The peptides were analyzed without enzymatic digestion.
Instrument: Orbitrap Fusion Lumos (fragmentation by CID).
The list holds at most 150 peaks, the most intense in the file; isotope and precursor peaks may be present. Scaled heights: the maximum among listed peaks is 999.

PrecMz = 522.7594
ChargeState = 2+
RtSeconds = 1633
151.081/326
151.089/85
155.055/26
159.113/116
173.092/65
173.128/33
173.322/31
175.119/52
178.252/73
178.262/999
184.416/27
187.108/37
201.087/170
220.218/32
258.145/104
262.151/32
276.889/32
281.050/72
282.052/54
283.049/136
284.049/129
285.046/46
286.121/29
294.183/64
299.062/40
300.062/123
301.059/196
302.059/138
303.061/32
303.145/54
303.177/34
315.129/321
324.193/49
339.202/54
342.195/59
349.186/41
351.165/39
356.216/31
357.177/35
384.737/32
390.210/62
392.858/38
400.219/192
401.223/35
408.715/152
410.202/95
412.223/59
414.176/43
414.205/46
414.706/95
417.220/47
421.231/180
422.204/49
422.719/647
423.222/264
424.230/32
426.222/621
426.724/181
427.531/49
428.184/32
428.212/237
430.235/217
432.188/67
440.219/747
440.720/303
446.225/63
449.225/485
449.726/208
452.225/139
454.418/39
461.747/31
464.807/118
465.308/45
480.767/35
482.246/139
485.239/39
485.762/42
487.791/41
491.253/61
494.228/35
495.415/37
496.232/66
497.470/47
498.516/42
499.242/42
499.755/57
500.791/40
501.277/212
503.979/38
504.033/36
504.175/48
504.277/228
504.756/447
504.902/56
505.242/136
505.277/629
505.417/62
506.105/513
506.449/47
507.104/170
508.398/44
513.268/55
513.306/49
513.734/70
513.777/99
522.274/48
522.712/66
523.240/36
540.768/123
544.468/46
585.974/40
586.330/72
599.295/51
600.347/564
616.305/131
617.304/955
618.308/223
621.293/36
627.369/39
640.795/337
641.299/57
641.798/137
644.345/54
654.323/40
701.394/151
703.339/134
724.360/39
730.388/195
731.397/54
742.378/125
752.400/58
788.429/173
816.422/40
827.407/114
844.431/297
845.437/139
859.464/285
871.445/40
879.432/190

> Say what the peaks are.
303.145 y2 +HF | 432.188 y3 +E | 617.304 y5 +GK | 730.388 y6 +L | 844.431 y7 +N | 422.719 y7²⁺ | 201.087 b2 +AE | 315.129 b3 +N | 428.212 b4 +L | 485.239 b5 +G | 742.378 b7 +KE | 879.432 b8 +H | 440.219 b8²⁺ | 414.176 y3-H2O | 599.295 y5-H2O | 827.407 y7-NH3 | 414.205 y7-NH3²⁺ | 410.202 b4-H2O | 724.360 b7-H2O | 173.092 a2 | 400.219 a4 | 357.177 internal ENL | 452.225 internal GKEH | 401.223 a4 M+1 | 423.222 y7²⁺ M+1 | 440.720 b8²⁺ M+1 | 618.308 y5 M+1 | 731.397 y6 M+1 | 845.437 y7 M+1

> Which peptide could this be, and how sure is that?
AENLGKEHF (secure, 99%)
Likely also present: SVASTPISQR/2 at m/z 523.29, with 175.119 y1 | 187.108 b2 | 258.145 b3 | 303.177 y2 | 390.210 y3 | 446.225 b5 | 600.347 y5 | 701.394 y6 | 788.429 y7 | 859.464 y8